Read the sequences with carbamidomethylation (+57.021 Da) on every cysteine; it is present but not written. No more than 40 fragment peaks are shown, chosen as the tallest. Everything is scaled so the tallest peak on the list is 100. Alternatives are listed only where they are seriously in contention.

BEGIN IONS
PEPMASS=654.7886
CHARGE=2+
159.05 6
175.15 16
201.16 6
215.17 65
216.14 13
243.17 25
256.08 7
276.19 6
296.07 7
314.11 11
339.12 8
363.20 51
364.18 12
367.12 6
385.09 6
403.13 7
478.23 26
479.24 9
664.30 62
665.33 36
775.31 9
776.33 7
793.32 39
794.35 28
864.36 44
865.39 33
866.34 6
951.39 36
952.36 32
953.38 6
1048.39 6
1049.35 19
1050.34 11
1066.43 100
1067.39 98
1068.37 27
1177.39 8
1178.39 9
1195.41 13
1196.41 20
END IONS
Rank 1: LEN(+0.98)SAEWDSTR
Reliability: 0.90
Formula: C54H81N15O23
Monoisotopic mass: 1307.5630 Da
Precursor error: -0.2 ppm
Intensity explained: 61%
Source protein: Uncharacterized protein (Tery_0600, Q118N0)
Observed mass: 1307.563 Da
Fragment ions: 175.15 (y1), 276.19 (y2), 363.20 (y3), 478.23 (y4), 664.30 (y5), 793.32 (y6), 864.36 (y7), 951.39 (y8), 1066.43 (y9), 1195.41 (y10), 243.17 (b2), 775.31 (y6-H2O), 1048.39 (y9-H2O), 1049.35 (y9-NH3), 1177.39 (y10-H2O), 1178.39 (y10-NH3), 215.17 (a2), 159.05 (W immonium), 364.18 (y3 M+1), 479.24 (y4 M+1), 1050.34 (y9-NH3 M+1)

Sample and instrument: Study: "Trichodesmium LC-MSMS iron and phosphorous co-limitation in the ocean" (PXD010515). Sample organism: Trichodesmium erythraeum IMS101. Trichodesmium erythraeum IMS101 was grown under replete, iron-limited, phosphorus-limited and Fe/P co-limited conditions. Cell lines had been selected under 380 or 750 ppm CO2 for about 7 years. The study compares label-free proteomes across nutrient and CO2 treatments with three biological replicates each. Protease used: trypsin. Acquisition was done on Orbitrap Fusion. MS2 resolution: low (0.5 m/z tolerance).